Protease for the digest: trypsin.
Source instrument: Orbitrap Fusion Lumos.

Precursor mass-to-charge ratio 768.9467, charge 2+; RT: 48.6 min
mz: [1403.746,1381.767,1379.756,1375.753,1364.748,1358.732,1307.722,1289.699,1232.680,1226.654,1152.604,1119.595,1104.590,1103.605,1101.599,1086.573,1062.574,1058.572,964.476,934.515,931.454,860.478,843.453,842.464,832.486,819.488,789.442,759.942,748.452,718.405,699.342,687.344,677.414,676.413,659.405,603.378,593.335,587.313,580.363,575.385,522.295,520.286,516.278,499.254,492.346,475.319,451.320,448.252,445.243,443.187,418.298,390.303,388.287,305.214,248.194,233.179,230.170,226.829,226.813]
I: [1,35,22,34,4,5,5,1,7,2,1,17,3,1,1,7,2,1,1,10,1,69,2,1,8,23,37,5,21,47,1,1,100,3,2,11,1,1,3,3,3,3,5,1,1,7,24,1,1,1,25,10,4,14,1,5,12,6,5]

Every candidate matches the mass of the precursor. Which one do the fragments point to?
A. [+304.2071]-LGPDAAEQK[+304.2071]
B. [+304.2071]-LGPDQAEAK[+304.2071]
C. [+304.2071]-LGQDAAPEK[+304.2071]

Pick C, [+304.2071]-LGQDAAPEK[+304.2071]. Totals of matched b and y ions: 6 for A, 6 for B and 15 for C.

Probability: 99%
Ion assignments: 305.214: intact tag; 390.303: a1; 418.298: b1; 451.320: y1; 475.319: b2; 575.385: a3; 580.363: y2; 603.378: b3; 659.405: y3-H2O; 677.414: y3; 718.405: b4; 748.452: y4; 759.942: parent-H2O++; 789.442: b5; 819.488: y5; 832.486: a6; 842.464: b6-H2O; 843.453: b6-NH3; 860.478: b6; 934.515: y6; 1058.572: a8; 1062.574: y7; 1086.573: b8; 1119.595: y8